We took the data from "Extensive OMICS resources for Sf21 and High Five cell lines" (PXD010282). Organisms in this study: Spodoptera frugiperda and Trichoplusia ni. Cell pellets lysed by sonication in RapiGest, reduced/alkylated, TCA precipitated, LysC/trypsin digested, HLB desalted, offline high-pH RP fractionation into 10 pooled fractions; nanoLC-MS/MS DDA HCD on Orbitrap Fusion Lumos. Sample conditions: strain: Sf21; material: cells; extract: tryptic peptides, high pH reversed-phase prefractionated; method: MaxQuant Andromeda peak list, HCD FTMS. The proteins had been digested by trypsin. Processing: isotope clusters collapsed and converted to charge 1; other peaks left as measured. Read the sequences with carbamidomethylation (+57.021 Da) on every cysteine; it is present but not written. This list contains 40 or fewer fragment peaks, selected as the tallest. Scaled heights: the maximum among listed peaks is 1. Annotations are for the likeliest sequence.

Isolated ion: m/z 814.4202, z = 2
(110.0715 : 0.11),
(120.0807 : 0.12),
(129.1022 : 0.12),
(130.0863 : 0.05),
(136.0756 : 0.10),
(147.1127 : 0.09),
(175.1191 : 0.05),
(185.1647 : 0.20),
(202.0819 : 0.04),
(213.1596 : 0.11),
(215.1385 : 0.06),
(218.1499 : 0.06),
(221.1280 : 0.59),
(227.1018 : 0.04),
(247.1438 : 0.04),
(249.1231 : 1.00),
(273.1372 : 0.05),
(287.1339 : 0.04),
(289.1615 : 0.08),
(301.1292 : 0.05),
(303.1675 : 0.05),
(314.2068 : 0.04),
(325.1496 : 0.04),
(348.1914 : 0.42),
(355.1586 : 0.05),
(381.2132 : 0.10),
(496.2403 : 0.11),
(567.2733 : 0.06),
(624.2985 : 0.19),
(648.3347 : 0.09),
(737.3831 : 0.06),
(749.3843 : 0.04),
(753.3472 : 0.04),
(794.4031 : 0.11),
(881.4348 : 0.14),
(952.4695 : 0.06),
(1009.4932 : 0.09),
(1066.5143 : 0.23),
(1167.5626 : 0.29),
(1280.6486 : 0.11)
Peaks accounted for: imm(F) 120.0807; y1-H2O 129.1022; y1-NH3 130.0863; imm(Y) 136.0756; y1 147.1127; int(VI-CO) 185.1647; int(VI) 213.1596; int(IT) 215.1385; y2 218.1499; a2 221.1280; int(FV) 247.1438; b2 249.1231; int(TGGA) 287.1339; int(VIT) 314.2068; b3 348.1914; y3 381.2132; y4 496.2403; y5 567.2733; y6 624.2985; y7 737.3831; y8 794.4031; y9 881.4348; y10 952.4695; y11 1009.4932; y12 1066.5143; y13 1167.5626; y14 1280.6486
First choice: TFVITGGASGLGADYAK
P(correct): 99%
Theoretical neutral mass: 1626.8253 Da; Precursor error: +0.3 ppm; Bond coverage: 15 of 16; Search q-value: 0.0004; Neutral mass: 1626.826 Da